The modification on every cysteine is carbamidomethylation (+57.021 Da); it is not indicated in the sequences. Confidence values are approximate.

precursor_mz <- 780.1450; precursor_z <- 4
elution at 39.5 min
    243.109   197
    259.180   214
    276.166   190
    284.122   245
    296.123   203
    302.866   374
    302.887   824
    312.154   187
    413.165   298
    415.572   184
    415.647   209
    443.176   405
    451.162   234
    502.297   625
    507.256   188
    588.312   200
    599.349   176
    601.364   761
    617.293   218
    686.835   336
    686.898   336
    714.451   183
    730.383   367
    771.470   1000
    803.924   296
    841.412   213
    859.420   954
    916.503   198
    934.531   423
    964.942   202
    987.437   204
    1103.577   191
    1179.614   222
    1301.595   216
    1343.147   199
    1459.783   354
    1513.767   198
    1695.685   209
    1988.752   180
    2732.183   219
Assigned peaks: 502.297 = y5 | 601.364 = y6 | 714.451 = y7 | 771.470 = y8 | 934.531 = y9 | 1459.783 = y14 | 803.924 = y15^2 | 617.293 = b5 | 730.383 = b6 | 859.420 = b7 | 1301.595 = b11 | 841.412 = b7-H2O | 243.109 = internal-GAN | 284.122 = internal-PAD | 413.165 = internal-PADE | 443.176 = internal-EPSE
Peptide: [Acetyl]-KMDVTIEPSEEPLFPADELYGIVGANLK (less likely)
Measured neutral mass: 3116.551 Da

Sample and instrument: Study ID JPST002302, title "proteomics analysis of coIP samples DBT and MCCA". In terms of species, the sample is from Mus musculus. Sample conditions: treatment: anti-MCCA antibody pull-down. Protease for the digest: trypsin. Instrument: Q Exactive; fragmentation: HCD.